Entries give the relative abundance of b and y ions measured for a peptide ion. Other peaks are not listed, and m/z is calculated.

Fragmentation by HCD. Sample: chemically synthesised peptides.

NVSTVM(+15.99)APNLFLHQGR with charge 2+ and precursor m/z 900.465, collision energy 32
175.119 | 2 y1
214.119 | 27 b2
232.140 | 9 y2
301.151 | 5 b3
360.199 | 14 y3
402.198 | 5 b4
497.258 | 21 y4
501.267 | 2 b5
541.299 | 8 y9^2+
610.342 | 12 y5
648.302 | 5 b6
650.335 | 10 y11^2+
699.869 | 7 y12^2+
719.339 | 2 b7
750.393 | 5 y13^2+
757.410 | 15 y6
793.909 | 17 y14^2+
870.494 | 5 y7
984.537 | 5 y8
1081.590 | 100 y9
1152.627 | 47 y10
1299.663 | 32 y11
1398.731 | 10 y12
1499.779 | 5 y13
1586.811 | 7 y14

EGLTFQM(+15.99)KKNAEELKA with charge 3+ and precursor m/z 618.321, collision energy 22
187.071 | 22 b2
300.155 | 17 b3
401.203 | 11 b4
451.751 | 9 y8^2+
540.281 | 14 b9^2+
548.271 | 6 b5
589.316 | 37 y10^2+
589.319 | 37 y5
653.345 | 38 y11^2+
726.879 | 46 y12^2+
774.399 | 31 y7
777.403 | 100 y13^2+
833.945 | 16 y14^2+
862.456 | 16 y15^2+
902.494 | 8 y8

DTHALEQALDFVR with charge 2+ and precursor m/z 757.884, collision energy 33
175.119 | 26 y1
217.082 | 1 b2
274.187 | 5 y2
354.141 | 90 b3
398.185 | 2 b7^2+
421.256 | 51 y3
425.178 | 86 b4
536.283 | 12 y4
538.262 | 25 b5
649.367 | 12 y5
649.846 | 54 y11^2+
667.305 | 15 b6
700.370 | 12 y12^2+
720.404 | 27 y6
795.363 | 7 b7
848.462 | 39 y7
866.400 | 6 b8
977.505 | 73 y8
979.484 | 3 b9
1090.589 | 100 y9
1094.511 | 5 b10
1161.626 | 93 y10
1241.580 | 1 b11
1298.685 | 3 y11
1340.648 | 1 b12

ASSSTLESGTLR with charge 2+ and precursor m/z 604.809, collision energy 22
159.076 | 18 b2
175.119 | 8 y1
246.108 | 5 b3
288.203 | 5 y2
333.140 | 9 b4
388.219 | 1 y7^2+
389.251 | 7 y3
434.188 | 14 b5
438.743 | 6 y8^2+
446.272 | 30 y4
482.259 | 6 y9^2+
525.775 | 39 y10^2+
533.304 | 63 y5
547.272 | 19 b6
569.291 | 15 y11^2+
662.347 | 100 y6
676.315 | 11 b7
763.347 | 6 b8
775.431 | 59 y7
820.368 | 1 b9
876.479 | 32 y8
921.416 | 1 b10
963.511 | 18 y9
1034.500 | 1 b11
1050.543 | 18 y10
1137.575 | 1 y11

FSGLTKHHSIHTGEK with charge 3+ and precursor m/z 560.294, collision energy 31
147.113 | 10 y1
235.108 | 23 b2
276.155 | 2 y2
286.145 | 1 y5^2+
292.129 | 7 b3
333.177 | 8 y3
386.203 | 2 y7^2+
386.211 | 2 b7^2+
405.213 | 2 b4
434.225 | 15 y4
454.733 | 21 y8^2+
454.741 | 21 b8^2+
498.257 | 4 b9^2+
506.261 | 3 b5
523.262 | 15 y9^2+
554.799 | 1 b10^2+
571.283 | 15 y5
587.310 | 8 y10^2+
623.328 | 3 b11^2+
634.356 | 1 b6
637.834 | 30 y11^2+
673.852 | 1 b12^2+
684.367 | 9 y6
694.376 | 11 y12^2+
702.363 | 6 b13^2+
722.886 | 99 y13^2+
766.402 | 100 y14^2+
771.400 | 29 y7
771.415 | 29 b7
908.458 | 15 y8
908.474 | 15 b8
995.506 | 1 b9
1045.517 | 12 y9
1108.590 | 1 b10
1173.612 | 1 y10

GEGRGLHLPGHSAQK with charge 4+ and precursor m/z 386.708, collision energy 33
147.113 | 39 y1
187.071 | 7 b2
275.171 | 10 y2
285.653 | 12 y5^2+
314.164 | 9 y6^2+
325.510 | 5 y9^3+
346.208 | 15 y3
354.183 | 100 b7^2+
362.690 | 49 y7^2+
371.197 | 10 b11^3+
382.212 | 1 y11^3+
400.194 | 13 b4
400.207 | 13 b12^3+
410.725 | 33 b8^2+
419.233 | 5 y8^2+
433.241 | 34 y4
434.246 | 8 y12^3+
457.215 | 9 b5
459.251 | 6 b9^2+
487.762 | 25 y9^2+
544.304 | 2 y10^2+
556.291 | 5 b11^2+
570.299 | 43 y5
599.807 | 2 b12^2+
627.321 | 27 y6
679.376 | 14 y13^2+
707.358 | 63 b7
724.374 | 26 y7
820.442 | 18 b8
974.517 | 4 y9

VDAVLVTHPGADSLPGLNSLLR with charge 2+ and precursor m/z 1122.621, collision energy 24
175.119 | 7 y1
215.103 | 2 b2
286.140 | 7 b3
288.203 | 2 y2
385.208 | 6 b4
498.292 | 20 b5
597.361 | 11 b6
602.362 | 3 y5
698.408 | 8 b7
705.391 | 2 y14^2+
773.920 | 10 y15^2+
824.444 | 18 y16^2+
835.467 | 47 b8
869.520 | 23 y8
873.979 | 11 y17^2+
930.521 | 8 y18^2+
932.520 | 2 b9
1015.573 | 33 y20^2+
1060.579 | 5 b11
1069.636 | 26 y10
1175.605 | 17 b12
1184.663 | 6 y11
1312.722 | 4 y13
1375.722 | 11 b14
1409.775 | 100 y14
1546.834 | 16 y15
1647.881 | 18 y16

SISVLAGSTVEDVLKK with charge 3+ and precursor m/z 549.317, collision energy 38
147.113 | 43 y1
201.123 | 100 b2
275.208 | 44 y2
288.155 | 26 b3
366.219 | 2 y6^2+
387.224 | 4 b4
388.292 | 30 y3
415.753 | 3 y7^2+
466.277 | 12 y8^2+
487.360 | 30 y4
509.793 | 12 y9^2+
538.303 | 27 y10^2+
573.822 | 31 y11^2+
602.387 | 30 y5
630.364 | 21 y12^2+
723.414 | 3 y14^2+
731.430 | 51 y6
830.498 | 37 y7
931.546 | 27 y8
1018.578 | 21 y9
1075.599 | 81 y10
1146.636 | 62 y11
1259.721 | 19 y12